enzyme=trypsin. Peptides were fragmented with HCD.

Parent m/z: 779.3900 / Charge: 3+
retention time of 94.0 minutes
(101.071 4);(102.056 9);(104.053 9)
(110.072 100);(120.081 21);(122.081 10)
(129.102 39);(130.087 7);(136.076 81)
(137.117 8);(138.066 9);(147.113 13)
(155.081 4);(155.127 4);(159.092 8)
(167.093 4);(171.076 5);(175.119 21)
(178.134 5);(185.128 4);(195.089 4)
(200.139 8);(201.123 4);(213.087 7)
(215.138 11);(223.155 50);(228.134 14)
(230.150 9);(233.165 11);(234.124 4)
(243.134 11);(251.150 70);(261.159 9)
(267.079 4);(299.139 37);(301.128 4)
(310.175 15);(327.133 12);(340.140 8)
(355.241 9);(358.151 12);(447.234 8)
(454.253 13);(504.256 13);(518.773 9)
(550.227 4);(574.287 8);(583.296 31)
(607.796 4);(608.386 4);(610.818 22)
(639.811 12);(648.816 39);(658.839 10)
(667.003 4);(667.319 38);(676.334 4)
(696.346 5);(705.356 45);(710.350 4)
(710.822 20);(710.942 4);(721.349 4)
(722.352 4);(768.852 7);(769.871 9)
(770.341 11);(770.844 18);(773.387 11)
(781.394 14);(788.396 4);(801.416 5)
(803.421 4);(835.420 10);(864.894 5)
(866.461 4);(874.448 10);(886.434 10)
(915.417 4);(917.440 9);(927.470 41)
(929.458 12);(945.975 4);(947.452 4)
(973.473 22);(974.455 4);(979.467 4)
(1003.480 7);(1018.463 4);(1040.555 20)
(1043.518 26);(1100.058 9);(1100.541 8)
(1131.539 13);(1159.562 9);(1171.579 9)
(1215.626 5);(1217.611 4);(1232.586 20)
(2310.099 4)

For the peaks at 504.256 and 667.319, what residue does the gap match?
Subtraction gives 163.063, which matches the residue mass of tyrosine (Y) (163.063).

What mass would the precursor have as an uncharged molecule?
Multiplying (m/z − 1.00728) by 3 gives a neutral mass of 2335.148 Da.

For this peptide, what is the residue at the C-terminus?
Lysine, written K.

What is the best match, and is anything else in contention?
HLKTKPSDEEMLFIYGHYK
Assignment confidence: 90%
Other possibilities: -

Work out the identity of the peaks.
102.06 [Imm-E], 104.05 [Imm-M], 110.07 [Imm-H], 120.08 [Imm-F], 129.10 [y1-H2O], 130.09 [y1-NH3], 136.08 [Imm-Y], 147.11 [y1], 167.09 [internal-GH-CO], 195.09 [internal-GH], 223.16 [a2], 230.15 [internal-KT], 233.17 [internal-LF-CO], 251.15 [b2], 261.16 [internal-LF], 301.13 [internal-HY], 310.18 [y2], 358.15 [internal-YGH], 447.23 [y3], 454.25 [b8^2], 504.26 [y4], 518.77 [b9^2], 574.29 [b10-H2O^2], 583.30 [b10^2], 608.39 [b5], 639.81 [b11-H2O^2], 648.82 [b11^2], 667.32 [y5], 696.35 [b12-H2O^2], 705.36 [b12^2], 773.39 [precursor-H2O^3], 864.89 [y14^2], 927.47 [y7], 979.47 [y16^2], 1040.56 [y8], 1043.52 [y17^2], 1100.06 [y18^2]

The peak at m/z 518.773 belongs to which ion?
The ion at m/z 518.773 is b9^2, corresponding to the first 9 residues (HLKTKPSDE), charge 2+.

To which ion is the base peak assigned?
The annotation at m/z 110.072 is Imm-H, which stands for the immonium ion of histidine.

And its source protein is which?
Acyl-CoA-binding protein (DBI, P07108), residues 15 to 33.

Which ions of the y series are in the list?
y1, y2, y3, y4, y5, y7, y8, y14, y16, y17 and y18.